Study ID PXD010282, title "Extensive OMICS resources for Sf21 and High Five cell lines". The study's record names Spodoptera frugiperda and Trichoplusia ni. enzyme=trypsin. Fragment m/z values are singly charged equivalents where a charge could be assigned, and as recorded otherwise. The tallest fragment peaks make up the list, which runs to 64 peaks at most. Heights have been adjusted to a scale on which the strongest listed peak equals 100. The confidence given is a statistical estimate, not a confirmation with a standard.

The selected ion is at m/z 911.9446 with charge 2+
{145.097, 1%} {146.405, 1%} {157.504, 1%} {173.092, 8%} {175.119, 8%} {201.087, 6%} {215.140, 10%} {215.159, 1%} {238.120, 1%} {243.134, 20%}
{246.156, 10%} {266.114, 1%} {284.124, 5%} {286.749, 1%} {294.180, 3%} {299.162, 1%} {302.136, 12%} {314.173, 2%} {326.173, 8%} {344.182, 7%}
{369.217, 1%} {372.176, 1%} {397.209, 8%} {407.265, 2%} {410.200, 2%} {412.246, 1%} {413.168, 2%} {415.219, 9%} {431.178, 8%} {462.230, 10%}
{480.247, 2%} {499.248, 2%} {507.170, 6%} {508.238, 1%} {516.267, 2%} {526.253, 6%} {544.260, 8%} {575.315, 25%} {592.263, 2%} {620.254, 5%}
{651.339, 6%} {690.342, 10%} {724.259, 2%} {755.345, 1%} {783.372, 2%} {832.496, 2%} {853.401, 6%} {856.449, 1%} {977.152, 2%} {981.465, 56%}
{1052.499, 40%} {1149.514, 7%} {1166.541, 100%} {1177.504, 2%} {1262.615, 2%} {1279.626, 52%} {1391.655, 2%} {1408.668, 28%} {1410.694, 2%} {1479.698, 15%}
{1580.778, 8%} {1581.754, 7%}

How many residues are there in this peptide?
Residue count: 17.

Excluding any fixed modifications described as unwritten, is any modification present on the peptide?
None to report.

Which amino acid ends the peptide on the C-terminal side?
Arginine [R].

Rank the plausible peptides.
{"IETAEINAAGYDISEAR": 0.99}

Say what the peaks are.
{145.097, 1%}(internal TA-CO) {146.405, 1%}(none) {157.504, 1%}(none) {173.092, 8%}(internal TA) {175.119, 8%}(y1) {201.087, 6%}(internal AE) {215.140, 10%}(a2) {215.159, 1%}(none) {238.120, 1%}(none) {243.134, 20%}(b2)
{246.156, 10%}(y2) {266.114, 1%}(none) {284.124, 5%}(internal ETA-H2O) {286.749, 1%}(none) {294.180, 3%}(none) {299.162, 1%}(none) {302.136, 12%}(internal ETA) {314.173, 2%}(internal AEI) {326.173, 8%}(b3-H2O) {344.182, 7%}(b3)
{369.217, 1%}(none) {372.176, 1%}(none) {397.209, 8%}(b4-H2O) {407.265, 2%}(none) {410.200, 2%}(none) {412.246, 1%}(none) {413.168, 2%}(none) {415.219, 9%}(b4) {431.178, 8%}(internal ETAE) {462.230, 10%}(y4)
{480.247, 2%}(none) {499.248, 2%}(none) {507.170, 6%}(none) {508.238, 1%}(none) {516.267, 2%}(a5) {526.253, 6%}(b5-H2O) {544.260, 8%}(b5) {575.315, 25%}(y5) {592.263, 2%}(none) {620.254, 5%}(none)
{651.339, 6%}(none) {690.342, 10%}(y6) {724.259, 2%}(none) {755.345, 1%}(none) {783.372, 2%}(none) {832.496, 2%}(none) {853.401, 6%}(y7) {856.449, 1%}(none) {977.152, 2%}(none) {981.465, 56%}(y9)
{1052.499, 40%}(y10) {1149.514, 7%}(y11-NH3) {1166.541, 100%}(y11) {1177.504, 2%}(none) {1262.615, 2%}(none) {1279.626, 52%}(y12) {1391.655, 2%}(none) {1408.668, 28%}(y13) {1410.694, 2%}(none) {1479.698, 15%}(y14)
{1580.778, 8%}(none) {1581.754, 7%}(none)

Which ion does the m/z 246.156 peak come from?
At m/z 246.156: y2, corresponding to the last 2 residues (AR), charge 1+.

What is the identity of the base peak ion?
The peak at m/z 1166.541 belongs to y11, i.e. the last 11 residues (NAAGYDISEAR), charge 1+.